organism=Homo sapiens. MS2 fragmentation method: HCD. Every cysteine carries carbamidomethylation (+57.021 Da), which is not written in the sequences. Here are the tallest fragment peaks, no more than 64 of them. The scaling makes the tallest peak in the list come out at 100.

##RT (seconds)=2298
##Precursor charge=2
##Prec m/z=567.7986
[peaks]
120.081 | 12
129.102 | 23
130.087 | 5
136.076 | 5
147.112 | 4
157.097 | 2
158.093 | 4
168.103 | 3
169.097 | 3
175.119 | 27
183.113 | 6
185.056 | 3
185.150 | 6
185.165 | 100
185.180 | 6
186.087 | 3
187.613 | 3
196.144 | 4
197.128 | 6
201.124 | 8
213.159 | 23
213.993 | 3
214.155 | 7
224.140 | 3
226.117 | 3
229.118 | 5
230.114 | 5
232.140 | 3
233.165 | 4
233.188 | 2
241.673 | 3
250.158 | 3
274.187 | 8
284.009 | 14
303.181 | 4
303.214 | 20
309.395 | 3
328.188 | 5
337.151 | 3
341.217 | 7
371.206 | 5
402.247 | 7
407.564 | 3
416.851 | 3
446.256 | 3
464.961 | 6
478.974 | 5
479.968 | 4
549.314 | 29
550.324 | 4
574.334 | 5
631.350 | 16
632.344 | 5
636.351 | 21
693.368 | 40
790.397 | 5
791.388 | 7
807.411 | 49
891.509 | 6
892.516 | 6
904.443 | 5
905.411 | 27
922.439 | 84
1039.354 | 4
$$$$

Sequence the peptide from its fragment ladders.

The precursor appears at m/z 567.7986 with charge 2+; its neutral mass is 1133.583 Da.

The y series is read from the C-terminus and starts from water plus a proton (19.018):
y1 175.119: +156.101 = R
y2 274.187: +99.068 = V
y3 402.247: +128.060 = Q
y4 549.314: +147.067 = F
y5 636.351: +87.037 = S
y6 693.368: +57.017 = G
y7 807.411: +114.043 = N
y8 922.439: +115.028 = D
Remainder from the last y ion to MH+: 212.15 = a gap that could be L/I + V

b ladder as read from the N-terminus, with a proton (1.007) as the base:
b2 213.159: +212.152 = a gap that could be L/I + V
b3 328.188: +115.029 = D

Result: (212.152 Da)DNGSFQVR, incomplete where a mass is shown.

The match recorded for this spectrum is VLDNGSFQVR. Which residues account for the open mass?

VL accounts for the 212.152 gap (calc. 212.152).
Its calculated mass is 1133.583 Da, and the precursor gives 1133.583.

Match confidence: high, 99%
Fragment assignments: a(2) at 185.17, y(8) at 922.44, y(7) at 807.41, y(6) at 693.37, y(4) at 549.31, y(1) at 175.12, y(8)-NH3 at 905.41, b(2) at 213.16, y(5) at 636.35, immonium F at 120.08, y(2) at 274.19, internal LD-CO at 201.12, y(3) at 402.25, internal LD at 229.12, b(3) at 328.19, y(1)-NH3 at 158.09